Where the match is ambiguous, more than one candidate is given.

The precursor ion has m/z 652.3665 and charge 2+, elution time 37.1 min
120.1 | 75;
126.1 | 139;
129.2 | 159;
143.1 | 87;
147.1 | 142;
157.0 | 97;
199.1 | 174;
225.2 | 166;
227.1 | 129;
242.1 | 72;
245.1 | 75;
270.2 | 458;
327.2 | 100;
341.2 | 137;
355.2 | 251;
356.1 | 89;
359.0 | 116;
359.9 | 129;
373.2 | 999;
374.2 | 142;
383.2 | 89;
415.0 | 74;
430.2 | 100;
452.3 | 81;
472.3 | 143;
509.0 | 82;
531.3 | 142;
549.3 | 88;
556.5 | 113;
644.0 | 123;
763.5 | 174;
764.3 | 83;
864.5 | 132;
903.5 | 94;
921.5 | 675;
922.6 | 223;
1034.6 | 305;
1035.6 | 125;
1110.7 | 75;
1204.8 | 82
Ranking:
1) VGIIGTGSFVPEK [secure]
Formula: C60H98N14O18
Theoretical neutral mass: 1302.7184 Da
Matched intensity: 71%
Bonds covered: 9 of 12
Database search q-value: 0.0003
Measured neutral mass: 1302.718 Da
Identified fragments: y1 (147.1), y3 (373.2), y4 (472.3), y7 (763.5), y8 (864.5), y9 (921.5), y10 (1034.6), y12 (1204.8), b2 (157.0), b3 (270.2), b4 (383.2), y3-H2O (355.2), y9-H2O (903.5), y9-H2O++ (452.3), y10-H2O++ (509.0), a3 (242.1), a2 or y1-H2O (129.2), Imm-F (120.1), y3-H2O M+1 (356.1), y3 M+1 (374.2), y7 M+1 (764.3), y9 M+1 (922.6), y10 M+1 (1035.6)

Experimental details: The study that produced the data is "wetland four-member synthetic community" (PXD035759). Conditions of this sample: organism: Ruminiclostridium cellulolyticum + Desulfovibrio vulgaris + Methanospirillum hungatei + Methanosaeta concilii; strain: H10 + Hildenborough + JF-1 + GP6; material: cells (quad-culture cell pellet); medium: modified VM medium with 10 g/L cellulose. Digestion protease: trypsin. Fragmentation by HCD; spectra measured on LTQ Orbitrap Elite. Expect fragment mass errors of up to 0.5 m/z.